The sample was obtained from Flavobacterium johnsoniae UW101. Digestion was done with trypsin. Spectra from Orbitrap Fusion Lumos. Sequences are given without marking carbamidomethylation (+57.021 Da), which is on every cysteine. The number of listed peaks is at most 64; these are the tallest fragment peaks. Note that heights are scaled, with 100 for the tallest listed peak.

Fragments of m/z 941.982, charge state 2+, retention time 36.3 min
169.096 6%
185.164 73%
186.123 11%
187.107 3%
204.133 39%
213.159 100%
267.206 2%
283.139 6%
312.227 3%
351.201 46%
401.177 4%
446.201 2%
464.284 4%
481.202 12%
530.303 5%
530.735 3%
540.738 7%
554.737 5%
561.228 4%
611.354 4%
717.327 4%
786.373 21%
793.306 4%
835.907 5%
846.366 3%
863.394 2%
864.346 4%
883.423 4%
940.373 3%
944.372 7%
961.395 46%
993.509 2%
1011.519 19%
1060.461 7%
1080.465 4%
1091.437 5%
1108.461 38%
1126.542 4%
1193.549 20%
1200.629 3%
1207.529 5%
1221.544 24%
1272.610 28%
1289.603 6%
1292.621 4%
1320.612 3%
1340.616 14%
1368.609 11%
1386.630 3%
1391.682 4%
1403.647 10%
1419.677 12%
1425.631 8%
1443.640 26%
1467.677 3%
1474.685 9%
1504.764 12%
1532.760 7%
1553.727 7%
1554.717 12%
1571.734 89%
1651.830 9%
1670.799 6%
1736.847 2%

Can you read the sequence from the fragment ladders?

In neutral form, the 2+ precursor at m/z 941.982 has a mass of 1881.949 Da.

y ladder (C-terminus first), start = water + proton (19.018):
y2 204.133: +185.115 = possibly G + K
y3 351.201: +147.068 = F
y4 464.284: +113.083 = L/I
y5 611.354: +147.070 = F
y? 1011.519: +400.165 = residues not identified by this step
y? 1126.542: +115.023 = D
y? 1289.603: +163.061 = Y
y? 1403.647: +114.044 = N
y? 1474.685: +71.038 = A
y? 1571.734: +97.049 = P
y? 1670.799: +99.065 = V
From the last y ion up to MH+: 212.16 = possibly L/I + V

Stepping through the b ions from the N-terminus, beginning from a proton (1.007):
b2 213.159: +212.152 = possibly L/I + V
b3 312.227: +99.068 = V
b? 1272.610: +960.383 = residues not identified by this step
b? 1419.677: +147.067 = F
b? 1532.760: +113.083 = L/I
b? 1736.847: +204.087 = possibly F + G
The gap from the last b ion to the whole peptide (MH+, less water) is 128.10, which corresponds to K

Between the cleavages of b 1736.847 and y 204.133, by the precursor mass: 57.02 = G

Sequence with mass gaps: <212.152>VPANYD<400.165>FLFGK. Mass does not tell L from I, so L stands for either.

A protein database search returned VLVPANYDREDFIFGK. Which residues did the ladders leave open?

212.152 Da is VL, whose residues add up to 212.152.
400.165 Da is RED, whose residues add up to 400.171.
The whole peptide comes to 1881.962 Da, against 1881.949 measured.

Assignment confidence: 99%
Marked peaks: 204.133 = y2; 351.201 = y3; 464.284 = y4; 611.354 = y5; 1011.519 = y8; 1126.542 = y9; 1289.603 = y10; 1403.647 = y11; 1474.685 = y12; 1571.734 = y13; 786.373 = y13²⁺; 1670.799 = y14; 835.907 = y14²⁺; 213.159 = b2; 312.227 = b3; 1272.610 = b11; 1419.677 = b12; 1532.760 = b13; 1736.847 = b15; 186.123 = y2-H2O; 187.107 = y2-NH3; 993.509 = y8-H2O; 1386.630 = y11-NH3; 1553.727 = y13-H2O; 1554.717 = y13-NH3; 185.164 = a2; 1391.682 = a12; 1504.764 = a13; 169.096 = internal PA; 283.139 = internal PAN; 401.177 = internal DRE; 446.201 = internal PANY; 561.228 = internal PANYD; 717.327 = internal PANYDR